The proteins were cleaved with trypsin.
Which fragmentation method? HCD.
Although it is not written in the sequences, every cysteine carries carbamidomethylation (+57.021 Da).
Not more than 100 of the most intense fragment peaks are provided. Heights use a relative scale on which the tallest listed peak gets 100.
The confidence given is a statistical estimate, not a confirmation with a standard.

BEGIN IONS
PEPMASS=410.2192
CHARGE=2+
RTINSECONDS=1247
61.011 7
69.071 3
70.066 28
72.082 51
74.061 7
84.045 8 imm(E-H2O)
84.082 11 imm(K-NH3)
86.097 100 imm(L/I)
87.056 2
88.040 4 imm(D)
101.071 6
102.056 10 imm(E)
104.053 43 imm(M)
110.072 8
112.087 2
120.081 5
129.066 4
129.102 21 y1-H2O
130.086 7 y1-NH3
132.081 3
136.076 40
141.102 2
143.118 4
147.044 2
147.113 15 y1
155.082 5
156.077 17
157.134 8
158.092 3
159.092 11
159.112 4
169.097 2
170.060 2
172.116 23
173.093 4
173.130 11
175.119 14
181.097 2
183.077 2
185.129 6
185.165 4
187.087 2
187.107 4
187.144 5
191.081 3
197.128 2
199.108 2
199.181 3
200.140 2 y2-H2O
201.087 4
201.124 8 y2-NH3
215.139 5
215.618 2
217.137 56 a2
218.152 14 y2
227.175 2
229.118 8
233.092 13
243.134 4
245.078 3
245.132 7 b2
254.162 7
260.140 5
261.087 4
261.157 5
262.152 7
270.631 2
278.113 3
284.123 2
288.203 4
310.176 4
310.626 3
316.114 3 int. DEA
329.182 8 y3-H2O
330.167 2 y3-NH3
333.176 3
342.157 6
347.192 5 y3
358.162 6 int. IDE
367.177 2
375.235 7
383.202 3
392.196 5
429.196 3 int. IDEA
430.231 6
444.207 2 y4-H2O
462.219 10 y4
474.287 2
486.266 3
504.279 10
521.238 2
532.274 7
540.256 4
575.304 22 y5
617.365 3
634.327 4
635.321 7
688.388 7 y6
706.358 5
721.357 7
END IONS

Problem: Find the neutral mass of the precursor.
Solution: Take the m/z, subtract 1.00728, multiply what remains by 2, and you get 818.424 Da.

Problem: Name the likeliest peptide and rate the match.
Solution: MIIDEAK 99%

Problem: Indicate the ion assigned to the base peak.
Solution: m/z 86.097 is identified as imm(L/I), representing the immonium ion of leucine or isoleucine.